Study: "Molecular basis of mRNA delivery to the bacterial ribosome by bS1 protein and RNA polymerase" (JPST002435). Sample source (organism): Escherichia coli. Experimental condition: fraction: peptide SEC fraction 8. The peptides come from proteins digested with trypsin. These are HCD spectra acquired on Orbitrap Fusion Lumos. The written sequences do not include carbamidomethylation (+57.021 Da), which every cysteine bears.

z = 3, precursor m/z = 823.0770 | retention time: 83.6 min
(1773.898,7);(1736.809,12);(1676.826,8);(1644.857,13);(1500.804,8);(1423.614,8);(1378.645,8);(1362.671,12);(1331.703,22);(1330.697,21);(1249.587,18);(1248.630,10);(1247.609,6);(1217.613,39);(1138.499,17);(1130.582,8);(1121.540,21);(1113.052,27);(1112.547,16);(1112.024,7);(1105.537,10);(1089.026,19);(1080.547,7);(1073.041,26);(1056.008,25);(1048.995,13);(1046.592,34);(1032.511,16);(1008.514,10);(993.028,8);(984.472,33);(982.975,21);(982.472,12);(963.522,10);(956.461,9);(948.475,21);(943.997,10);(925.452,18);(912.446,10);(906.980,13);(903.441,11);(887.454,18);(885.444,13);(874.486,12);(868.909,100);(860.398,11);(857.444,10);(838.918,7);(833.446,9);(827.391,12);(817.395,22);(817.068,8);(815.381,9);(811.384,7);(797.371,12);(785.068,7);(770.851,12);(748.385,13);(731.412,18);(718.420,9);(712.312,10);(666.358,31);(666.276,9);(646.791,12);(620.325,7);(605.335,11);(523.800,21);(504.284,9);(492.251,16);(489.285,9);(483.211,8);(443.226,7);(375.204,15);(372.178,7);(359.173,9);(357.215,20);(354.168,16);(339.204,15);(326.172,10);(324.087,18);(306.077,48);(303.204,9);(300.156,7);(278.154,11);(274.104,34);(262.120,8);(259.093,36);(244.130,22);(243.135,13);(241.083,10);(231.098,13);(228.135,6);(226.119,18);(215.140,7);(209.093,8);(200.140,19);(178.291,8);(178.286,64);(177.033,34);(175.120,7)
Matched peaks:
mz,ion
226.12,b2-H2O
244.13,b2
303.20,y3
339.20,b3-H2O
357.22,b3
359.17,internal PFN
375.20,internal LFN
443.23,y7++
489.29,y4
504.28,b4
620.33,y5
731.41,b6
748.39,y6
811.38,y13-H2O++
817.07,p-H2O+++
817.40,p-NH3+++
860.40,y14-NH3++
868.91,y14++
885.44,y7
925.45,y15++
982.47,y16++
982.98,y16++ isotope
1032.51,y8
1056.01,y17++
1112.55,y18++
1113.05,y18++ isotope
1247.61,y10
1378.65,y11
1736.81,y14
Proposed peptide: DKLFNLPFNMNTFHQMWGVK
Confidence: high
Could also be: none found
Modified residues: none
Monoisotopic mass: 2466.1977 Da
Error: +4.7 ppm
Species: Escherichia coli
Residues the ladder does not order: D1-K2, P7-N9, N11-T12, G18-K20